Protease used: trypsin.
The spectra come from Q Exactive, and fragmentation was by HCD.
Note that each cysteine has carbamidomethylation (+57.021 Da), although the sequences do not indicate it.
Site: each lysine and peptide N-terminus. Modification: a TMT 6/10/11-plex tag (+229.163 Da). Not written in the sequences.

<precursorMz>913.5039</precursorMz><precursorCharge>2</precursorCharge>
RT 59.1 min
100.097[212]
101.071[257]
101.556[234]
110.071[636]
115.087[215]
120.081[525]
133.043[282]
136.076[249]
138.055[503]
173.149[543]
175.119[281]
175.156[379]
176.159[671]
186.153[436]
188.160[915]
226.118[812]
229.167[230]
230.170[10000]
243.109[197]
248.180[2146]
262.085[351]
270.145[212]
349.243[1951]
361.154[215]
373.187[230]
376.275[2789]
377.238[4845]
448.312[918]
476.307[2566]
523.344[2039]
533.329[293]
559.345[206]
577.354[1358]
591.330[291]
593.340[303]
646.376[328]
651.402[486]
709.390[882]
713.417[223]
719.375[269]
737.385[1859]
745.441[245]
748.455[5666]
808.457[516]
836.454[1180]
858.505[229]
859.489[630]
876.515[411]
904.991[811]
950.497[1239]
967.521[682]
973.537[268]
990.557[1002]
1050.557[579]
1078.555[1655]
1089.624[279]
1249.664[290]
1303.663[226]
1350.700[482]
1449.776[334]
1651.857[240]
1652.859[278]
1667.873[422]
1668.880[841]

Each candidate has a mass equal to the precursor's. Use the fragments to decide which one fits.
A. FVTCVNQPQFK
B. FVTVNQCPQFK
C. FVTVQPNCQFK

Option A, FVTCVNQPQFK.

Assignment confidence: almost certain, 99%
Assigned peaks: immonium Q = 101.071 | immonium F = 120.081 | immonium C(cam) = 133.043 | QP internal = 226.118 | whole tag = 230.170 | NQ internal = 243.109 | TC internal = 262.085 | a1 = 349.243 | VTC internal = 361.154 | PQF internal = 373.187 | y1 = 376.275 | b1 = 377.238 | a2 = 448.312 | b2 = 476.307 | y2 = 523.344 | b3-H2O = 559.345 | b3 = 577.354 | y3 = 651.402 | a4 = 709.390 | b4-H2O = 719.375 | b4 = 737.385 | y4 = 748.455 | a5 = 808.457 | b5 = 836.454 | y5-NH3 = 859.489 | y5 = 876.515 | precursor-NH3(2+) = 904.991 | b6 = 950.497 | y6-NH3 = 973.537 | y6 = 990.557 | a7 = 1050.557 | b7 = 1078.555 | y7 = 1089.624 | y8 = 1249.664 | b9 = 1303.663 | y9 = 1350.700 | y10 = 1449.776